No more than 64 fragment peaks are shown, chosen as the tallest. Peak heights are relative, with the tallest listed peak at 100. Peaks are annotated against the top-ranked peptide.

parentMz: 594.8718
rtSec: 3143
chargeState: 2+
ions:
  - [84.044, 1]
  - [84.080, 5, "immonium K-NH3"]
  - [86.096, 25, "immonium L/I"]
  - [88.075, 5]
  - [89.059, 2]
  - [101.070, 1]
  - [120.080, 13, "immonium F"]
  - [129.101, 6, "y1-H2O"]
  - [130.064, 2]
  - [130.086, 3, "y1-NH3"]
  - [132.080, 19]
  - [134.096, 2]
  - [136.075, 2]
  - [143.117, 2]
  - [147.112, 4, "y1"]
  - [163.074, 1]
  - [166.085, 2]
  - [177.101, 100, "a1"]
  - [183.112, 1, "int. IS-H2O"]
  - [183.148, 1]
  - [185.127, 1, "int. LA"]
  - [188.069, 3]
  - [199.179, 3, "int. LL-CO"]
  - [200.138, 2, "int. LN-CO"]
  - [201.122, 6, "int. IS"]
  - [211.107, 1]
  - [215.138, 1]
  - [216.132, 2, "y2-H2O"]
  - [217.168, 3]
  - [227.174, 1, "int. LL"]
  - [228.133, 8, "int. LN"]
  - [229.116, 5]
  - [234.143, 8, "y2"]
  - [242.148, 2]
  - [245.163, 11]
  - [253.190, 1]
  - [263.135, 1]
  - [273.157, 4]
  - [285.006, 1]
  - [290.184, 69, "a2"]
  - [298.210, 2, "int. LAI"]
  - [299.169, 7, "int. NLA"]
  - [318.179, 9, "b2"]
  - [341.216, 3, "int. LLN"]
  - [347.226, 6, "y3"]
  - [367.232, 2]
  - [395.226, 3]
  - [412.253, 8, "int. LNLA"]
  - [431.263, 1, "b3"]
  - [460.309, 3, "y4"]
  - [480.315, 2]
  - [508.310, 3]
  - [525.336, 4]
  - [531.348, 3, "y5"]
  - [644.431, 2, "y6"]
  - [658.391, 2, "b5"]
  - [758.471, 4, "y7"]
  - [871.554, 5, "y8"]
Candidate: [Carbamidomethyl]-FLLNLAIISK - 75%; or something unlisted - 25%
Observed mass: 1187.729 Da

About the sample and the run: The proteins had been digested by trypsin. The method of fragmentation was HCD.